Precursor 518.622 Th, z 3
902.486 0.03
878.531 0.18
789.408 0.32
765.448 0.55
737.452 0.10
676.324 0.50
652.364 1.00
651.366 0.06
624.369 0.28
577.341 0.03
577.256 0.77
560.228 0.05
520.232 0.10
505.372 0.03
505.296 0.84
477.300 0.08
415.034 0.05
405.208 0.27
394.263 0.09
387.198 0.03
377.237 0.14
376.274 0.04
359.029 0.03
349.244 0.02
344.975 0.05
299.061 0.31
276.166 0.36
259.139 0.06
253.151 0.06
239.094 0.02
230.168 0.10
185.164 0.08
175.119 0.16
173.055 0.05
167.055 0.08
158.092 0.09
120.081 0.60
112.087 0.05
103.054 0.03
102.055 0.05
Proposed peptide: [TMT6plex]-FQFLLVGDETR
Reliability: very high, 99%
Runners-up: none
PTMs: a TMT 6/10/11-plex tag on the N-terminus | Formula: C69[13C]4H113N16[15N]O20 | Calculated monoisotopic mass: 1552.8452 Da | Backbone bonds with an ion: 10 of 10 | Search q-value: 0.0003 | Residues whose order the peaks leave open: none
Peak identities: b3 at 652.364 | b2 at 505.296 | y5 at 577.256 | Imm-F at 120.081 | b4 at 765.448 | y6 at 676.324 | y2 at 276.166 | y7 at 789.408 | a3 at 624.369 | y3 at 405.208 | b5 at 878.531 | y1 at 175.119 | b1 at 377.237 | y4 at 520.232 | a4 at 737.452 | intact tag at 230.168 | y1-NH3 at 158.092 | a2 at 477.300 | y2-NH3 at 259.139 | Imm-E at 102.055 | y5-NH3 at 560.228 | int GD at 173.055 | Imm-R-NH3 at 112.087 | y3-H2O at 387.198 | y8 at 902.486 | a1 at 349.244

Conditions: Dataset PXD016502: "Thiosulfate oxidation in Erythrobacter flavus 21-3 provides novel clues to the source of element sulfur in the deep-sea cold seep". The sample was taken from Qipengyuania flava. Recorded for this sample: strain: 21-3; genome: CP032228; material: cells; genotype: wild type; medium: 2216E marine broth in artificial seawater. Enzyme used for proteolysis: trypsin. MS/MS on Q Exactive Plus, fragmentation by HCD.